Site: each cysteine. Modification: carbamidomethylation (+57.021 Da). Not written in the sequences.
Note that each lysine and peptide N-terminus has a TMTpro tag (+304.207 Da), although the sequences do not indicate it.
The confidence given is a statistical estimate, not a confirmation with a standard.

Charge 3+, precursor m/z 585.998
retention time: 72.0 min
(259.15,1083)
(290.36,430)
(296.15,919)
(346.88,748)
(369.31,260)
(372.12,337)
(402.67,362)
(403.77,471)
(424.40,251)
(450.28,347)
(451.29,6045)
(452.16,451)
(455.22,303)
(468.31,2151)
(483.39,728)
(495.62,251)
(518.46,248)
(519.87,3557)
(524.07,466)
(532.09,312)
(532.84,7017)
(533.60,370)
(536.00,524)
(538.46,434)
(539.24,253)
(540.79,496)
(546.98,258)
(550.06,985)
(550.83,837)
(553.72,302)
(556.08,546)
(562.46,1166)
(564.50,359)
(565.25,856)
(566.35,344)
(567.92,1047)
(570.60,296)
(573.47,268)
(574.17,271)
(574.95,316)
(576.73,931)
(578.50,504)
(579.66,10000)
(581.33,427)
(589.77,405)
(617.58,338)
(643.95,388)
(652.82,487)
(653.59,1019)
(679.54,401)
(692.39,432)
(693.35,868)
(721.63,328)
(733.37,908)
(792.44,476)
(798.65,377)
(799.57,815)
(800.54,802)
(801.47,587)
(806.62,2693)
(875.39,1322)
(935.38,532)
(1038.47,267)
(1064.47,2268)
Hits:
#1 QEMIEELQK | confident, 99%
Mods: only the fixed ones
Calculated mass: 1754.9734 Da
Source protein: General transcription and DNA repair factor IIH helicase/translocase subunit XPB (ERCC3, P19447)
Position in protein: 274-282
Taxon: Homo sapiens
Measured neutral mass: 1754.972 Da
Stretches of unproven order: Q1-E2
Fragment assignments:
451.29 → y1
452.16 → y1 13C
468.31 → b5 2+
562.46 → b2
579.66 → y2
653.59 → b8 2+ or y8-H2O 2+
692.39 → y3
693.35 → b3
806.62 → b4
1064.47 → b6

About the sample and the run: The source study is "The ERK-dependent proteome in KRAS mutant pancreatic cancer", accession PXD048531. The sample was obtained from Homo sapiens. Proteins were proteolysed with trypsin. MS2 spectra: CID, acquired on Orbitrap Fusion Lumos. MS2 resolution: low (0.5 m/z tolerance).